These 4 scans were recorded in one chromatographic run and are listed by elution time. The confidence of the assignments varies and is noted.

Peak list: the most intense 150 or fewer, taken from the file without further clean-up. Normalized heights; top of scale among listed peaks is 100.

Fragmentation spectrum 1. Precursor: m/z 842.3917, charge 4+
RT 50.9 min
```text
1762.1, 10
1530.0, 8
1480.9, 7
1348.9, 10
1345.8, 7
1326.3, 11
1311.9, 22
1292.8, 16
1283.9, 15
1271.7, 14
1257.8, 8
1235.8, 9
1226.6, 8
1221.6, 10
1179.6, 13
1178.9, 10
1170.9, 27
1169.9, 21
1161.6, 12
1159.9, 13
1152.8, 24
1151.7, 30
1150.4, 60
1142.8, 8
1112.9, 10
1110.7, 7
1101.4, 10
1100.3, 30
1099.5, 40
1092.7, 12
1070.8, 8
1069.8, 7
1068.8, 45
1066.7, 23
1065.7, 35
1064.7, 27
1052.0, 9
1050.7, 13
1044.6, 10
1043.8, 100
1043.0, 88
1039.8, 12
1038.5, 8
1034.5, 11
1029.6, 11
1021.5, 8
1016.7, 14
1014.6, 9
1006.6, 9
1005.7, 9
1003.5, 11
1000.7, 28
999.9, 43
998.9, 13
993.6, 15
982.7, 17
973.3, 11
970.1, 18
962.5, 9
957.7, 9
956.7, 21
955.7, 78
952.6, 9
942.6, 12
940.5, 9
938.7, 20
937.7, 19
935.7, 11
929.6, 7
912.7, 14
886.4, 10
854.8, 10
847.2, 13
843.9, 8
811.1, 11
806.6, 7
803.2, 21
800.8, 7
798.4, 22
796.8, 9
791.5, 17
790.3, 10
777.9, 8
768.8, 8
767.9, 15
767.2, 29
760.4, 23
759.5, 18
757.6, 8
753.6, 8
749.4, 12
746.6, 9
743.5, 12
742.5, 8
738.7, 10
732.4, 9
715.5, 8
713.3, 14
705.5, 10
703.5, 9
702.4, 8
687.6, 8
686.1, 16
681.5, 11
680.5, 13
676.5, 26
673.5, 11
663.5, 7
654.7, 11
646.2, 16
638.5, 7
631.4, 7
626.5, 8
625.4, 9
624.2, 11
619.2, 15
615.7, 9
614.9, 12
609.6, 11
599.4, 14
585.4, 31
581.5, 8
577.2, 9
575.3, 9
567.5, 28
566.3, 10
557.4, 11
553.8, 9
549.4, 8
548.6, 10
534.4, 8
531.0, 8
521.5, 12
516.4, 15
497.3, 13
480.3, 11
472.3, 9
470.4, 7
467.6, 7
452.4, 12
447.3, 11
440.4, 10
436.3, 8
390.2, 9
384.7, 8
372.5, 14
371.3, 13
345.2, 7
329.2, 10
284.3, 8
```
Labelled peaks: 371.3 is y3, 470.4 is y4, 480.3 is b4, 549.4 is b5-H2O, 567.5 is b5, 581.5 is y5-H2O, 585.4 is b11++, 599.4 is y5, 663.5 is b6-NH3, 680.5 is b6, 702.4 is y12++, 742.5 is y6-NH3, 759.5 is y6, 912.7 is y15++, 937.7 is b9-H2O, 938.7 is b9-NH3, 955.7 is b9, 956.7 is b9 M+1, 982.7 is b18++, 993.6 is y8, 1043.0 is y18++, 1050.7 is b10-H2O, 1064.7 is y9, 1068.8 is b10, 1069.8 is b10 M+1, 1099.5 is y19++, 1150.4 is y20++, 1151.7 is b11-H2O, 1152.8 is b11-H2O M+1, 1169.9 is b11, 1179.6 is y10
Best hit: KSTYSLSSTLTLSSSEYQSHN[+0.9840]AYAC[+57.0215]EVSHK (uncertain, 60%); else KSTYSLSSTLTLSSSEYQ[+0.9840]SHNAYAC[+57.0215]EVSHK (outside chance, 10%)
Positional isomers that this scan does not fully resolve.

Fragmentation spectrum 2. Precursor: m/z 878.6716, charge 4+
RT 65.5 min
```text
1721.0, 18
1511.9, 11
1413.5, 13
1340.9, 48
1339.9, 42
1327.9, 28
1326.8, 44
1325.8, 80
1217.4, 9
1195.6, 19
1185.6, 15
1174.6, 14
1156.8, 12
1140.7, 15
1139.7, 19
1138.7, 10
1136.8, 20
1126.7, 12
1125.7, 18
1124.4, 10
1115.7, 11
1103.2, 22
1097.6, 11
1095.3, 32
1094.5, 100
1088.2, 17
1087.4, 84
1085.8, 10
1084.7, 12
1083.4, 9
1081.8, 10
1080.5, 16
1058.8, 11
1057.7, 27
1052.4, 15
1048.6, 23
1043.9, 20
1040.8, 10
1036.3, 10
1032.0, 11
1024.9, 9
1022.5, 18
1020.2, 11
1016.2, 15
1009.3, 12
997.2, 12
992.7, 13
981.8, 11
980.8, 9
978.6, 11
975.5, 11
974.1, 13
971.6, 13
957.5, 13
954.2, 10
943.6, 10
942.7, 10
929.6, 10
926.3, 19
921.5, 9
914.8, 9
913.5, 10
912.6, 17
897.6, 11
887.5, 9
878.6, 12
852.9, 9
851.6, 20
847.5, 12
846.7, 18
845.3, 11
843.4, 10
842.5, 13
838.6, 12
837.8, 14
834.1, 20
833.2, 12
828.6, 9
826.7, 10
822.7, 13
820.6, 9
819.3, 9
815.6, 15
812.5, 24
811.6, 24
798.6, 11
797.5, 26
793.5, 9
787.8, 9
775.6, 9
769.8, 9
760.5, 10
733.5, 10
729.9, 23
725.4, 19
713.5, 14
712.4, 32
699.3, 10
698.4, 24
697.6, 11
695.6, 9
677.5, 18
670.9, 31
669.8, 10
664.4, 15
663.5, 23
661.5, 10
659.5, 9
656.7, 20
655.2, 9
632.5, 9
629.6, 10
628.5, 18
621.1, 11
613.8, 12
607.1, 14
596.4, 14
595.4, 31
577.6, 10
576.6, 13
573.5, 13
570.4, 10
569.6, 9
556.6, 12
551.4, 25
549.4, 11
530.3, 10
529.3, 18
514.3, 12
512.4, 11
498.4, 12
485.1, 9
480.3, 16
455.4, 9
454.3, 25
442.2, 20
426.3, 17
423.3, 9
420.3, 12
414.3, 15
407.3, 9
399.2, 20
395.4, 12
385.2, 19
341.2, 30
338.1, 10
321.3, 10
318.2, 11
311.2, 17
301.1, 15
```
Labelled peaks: 321.3 is y2, 385.2 is b3, 420.3 is y3, 480.3 is b4-H2O, 498.4 is b4, 549.4 is y4, 551.4 is b5-H2O, 663.5 is b12++ or y11++, 677.5 is y5, 698.4 is b6, 699.3 is b6 M+1, 797.5 is b7, 798.6 is b7 M+1, 912.6 is b8, 913.5 is b8 M+1, 921.5 is y7, 992.7 is y8, 1043.9 is b19++, 1094.5 is y19++ or b20++, 1139.7 is y9, 1140.7 is y9 M+1, 1325.8 is y11 or b12
Best hit: SHC[+57.0215]IAEVDKDAVPENLPPLTADFAEDKEVC[+71.0371]K (favoured, 70%)

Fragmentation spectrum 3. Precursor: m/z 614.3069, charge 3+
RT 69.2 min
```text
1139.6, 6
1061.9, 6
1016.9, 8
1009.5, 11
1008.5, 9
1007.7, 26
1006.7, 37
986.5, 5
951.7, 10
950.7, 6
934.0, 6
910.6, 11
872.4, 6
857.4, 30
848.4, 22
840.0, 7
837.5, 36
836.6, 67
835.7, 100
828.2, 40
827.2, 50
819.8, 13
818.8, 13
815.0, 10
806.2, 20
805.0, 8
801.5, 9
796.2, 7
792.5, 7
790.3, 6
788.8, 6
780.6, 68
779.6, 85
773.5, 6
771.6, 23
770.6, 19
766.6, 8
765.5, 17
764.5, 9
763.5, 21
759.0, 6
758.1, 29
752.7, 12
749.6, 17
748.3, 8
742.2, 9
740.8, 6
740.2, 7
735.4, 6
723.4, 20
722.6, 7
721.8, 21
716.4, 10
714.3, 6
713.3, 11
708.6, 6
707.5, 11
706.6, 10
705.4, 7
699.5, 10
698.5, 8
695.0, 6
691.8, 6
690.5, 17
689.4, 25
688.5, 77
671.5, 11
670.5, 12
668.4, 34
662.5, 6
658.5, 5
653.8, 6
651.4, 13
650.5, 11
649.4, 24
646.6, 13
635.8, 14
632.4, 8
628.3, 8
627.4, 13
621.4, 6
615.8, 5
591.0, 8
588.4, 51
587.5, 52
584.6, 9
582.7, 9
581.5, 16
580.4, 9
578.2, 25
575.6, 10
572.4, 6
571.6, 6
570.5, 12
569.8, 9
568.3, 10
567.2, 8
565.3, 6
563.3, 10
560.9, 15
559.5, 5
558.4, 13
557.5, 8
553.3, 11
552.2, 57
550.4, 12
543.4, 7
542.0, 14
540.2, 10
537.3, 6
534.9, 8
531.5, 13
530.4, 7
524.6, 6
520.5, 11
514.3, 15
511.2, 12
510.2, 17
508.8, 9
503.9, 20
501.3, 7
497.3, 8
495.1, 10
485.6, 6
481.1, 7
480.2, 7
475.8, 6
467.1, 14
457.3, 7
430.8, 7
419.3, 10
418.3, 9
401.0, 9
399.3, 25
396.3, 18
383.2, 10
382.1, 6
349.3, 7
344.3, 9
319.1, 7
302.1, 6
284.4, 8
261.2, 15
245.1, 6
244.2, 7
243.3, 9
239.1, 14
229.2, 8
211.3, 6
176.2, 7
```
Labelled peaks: 261.2 is y2, 399.3 is b4, 503.9 is b9++, 530.4 is y4, 540.2 is y9++, 550.4 is b5, 587.5 is y5, 646.6 is y11++, 649.4 is b6, 650.5 is b6 M+1, 670.5 is y6-H2O, 688.5 is y6, 689.4 is y6 M+1, 763.5 is b7, 764.5 is b7 M+1, 779.6 is y13++, 827.2 is y14-H2O++, 835.7 is y7 or y14++, 950.7 is y8, 1006.7 is b9, 1007.7 is b9 M+1
Best hit: GLIDEVNQDFTGRINK and a sodium ion in place of a proton (+21.982 Da), position not fixed by the fragments (probable, 90%)

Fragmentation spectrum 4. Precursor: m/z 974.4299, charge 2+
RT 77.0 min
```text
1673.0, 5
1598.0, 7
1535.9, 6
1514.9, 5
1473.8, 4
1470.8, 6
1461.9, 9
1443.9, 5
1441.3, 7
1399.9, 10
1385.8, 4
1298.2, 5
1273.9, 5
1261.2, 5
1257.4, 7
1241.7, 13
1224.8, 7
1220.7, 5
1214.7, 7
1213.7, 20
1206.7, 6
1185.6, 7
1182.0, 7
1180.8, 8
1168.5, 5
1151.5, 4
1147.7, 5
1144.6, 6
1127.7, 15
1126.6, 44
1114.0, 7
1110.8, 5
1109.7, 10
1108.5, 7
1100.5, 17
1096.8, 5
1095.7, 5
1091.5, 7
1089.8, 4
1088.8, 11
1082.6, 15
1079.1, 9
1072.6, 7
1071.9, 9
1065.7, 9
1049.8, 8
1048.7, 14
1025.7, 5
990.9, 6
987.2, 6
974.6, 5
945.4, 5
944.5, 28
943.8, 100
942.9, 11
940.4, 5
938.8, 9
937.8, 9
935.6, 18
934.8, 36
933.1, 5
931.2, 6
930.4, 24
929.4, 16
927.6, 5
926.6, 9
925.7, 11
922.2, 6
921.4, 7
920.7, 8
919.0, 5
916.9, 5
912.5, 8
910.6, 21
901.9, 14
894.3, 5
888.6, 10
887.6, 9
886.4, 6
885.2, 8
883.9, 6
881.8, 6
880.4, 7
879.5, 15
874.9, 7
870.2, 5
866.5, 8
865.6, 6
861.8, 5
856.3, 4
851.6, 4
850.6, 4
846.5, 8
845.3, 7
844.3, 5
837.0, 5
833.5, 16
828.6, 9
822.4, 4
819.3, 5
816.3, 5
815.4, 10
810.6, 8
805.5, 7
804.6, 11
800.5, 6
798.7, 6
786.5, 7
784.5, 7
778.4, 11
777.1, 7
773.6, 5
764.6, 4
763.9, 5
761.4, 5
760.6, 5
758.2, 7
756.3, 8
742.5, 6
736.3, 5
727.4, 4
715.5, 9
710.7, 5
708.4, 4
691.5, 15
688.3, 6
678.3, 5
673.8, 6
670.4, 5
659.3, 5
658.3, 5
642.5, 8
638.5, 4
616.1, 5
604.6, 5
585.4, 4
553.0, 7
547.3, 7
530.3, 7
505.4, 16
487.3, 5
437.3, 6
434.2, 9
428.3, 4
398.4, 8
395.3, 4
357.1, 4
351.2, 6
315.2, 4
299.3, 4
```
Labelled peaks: 487.3 is b5, 505.4 is y4, 691.5 is y5, 804.6 is y6, 805.5 is y6 M+1, 887.6 is y15++, 1088.8 is y9, 1089.8 is y9 M+1, 1126.6 is b11-H2O, 1127.7 is b11-H2O M+1, 1144.6 is b11, 1241.7 is y10, 1514.9 is b14, 1673.0 is y14
Best hit: SSTPNGYDNGIIWATWK plus a calcium ion in place of two protons (+37.947 Da), site not determined (probable, 90%)

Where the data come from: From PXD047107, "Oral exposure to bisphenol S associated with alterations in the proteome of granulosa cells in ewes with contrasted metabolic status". The sample comes from Ovis aries. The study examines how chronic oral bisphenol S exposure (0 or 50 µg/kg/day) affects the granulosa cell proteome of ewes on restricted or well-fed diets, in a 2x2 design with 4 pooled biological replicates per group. Protease: trypsin. Measurements were performed with LTQ Orbitrap Velos as the instrument. The fragment scans are low resolution (about ±0.5 m/z).